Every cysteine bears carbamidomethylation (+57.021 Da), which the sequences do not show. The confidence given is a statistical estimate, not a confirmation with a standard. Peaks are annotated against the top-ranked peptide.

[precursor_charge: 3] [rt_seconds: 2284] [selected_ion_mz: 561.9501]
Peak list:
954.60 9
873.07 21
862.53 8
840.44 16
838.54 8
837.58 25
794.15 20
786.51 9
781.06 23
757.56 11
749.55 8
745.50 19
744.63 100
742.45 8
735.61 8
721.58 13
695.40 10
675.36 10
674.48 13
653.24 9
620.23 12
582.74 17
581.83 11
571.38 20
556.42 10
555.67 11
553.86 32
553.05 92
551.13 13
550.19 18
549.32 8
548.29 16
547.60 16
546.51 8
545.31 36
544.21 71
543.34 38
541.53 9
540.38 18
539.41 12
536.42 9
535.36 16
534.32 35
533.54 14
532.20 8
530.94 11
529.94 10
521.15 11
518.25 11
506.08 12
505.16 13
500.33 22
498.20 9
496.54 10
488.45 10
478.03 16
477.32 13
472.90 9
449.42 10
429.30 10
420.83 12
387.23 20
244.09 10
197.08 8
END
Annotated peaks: y2 = 244.09; y4 = 543.34; y6 = 786.51; y7²⁺ = 429.30; y12²⁺ = 744.63; y13²⁺ = 794.15; b2 = 197.08; b10²⁺ or y9²⁺ = 571.38
Possible peptides:
1. PVVCSHFAQDLWPK - 0.98
Molecular formula: C78H114N20O20S | Share of listed intensity explained: 19% | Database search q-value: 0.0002 | Termini: one end was not made by the enzyme

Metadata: Sample conditions: run type: standard; material: synthetic tryptic peptide pool. Measured on Orbitrap Fusion ETD (CID). Low-resolution MS/MS; allow 0.5 m/z on fragment masses. These are synthetic peptides, not a digest.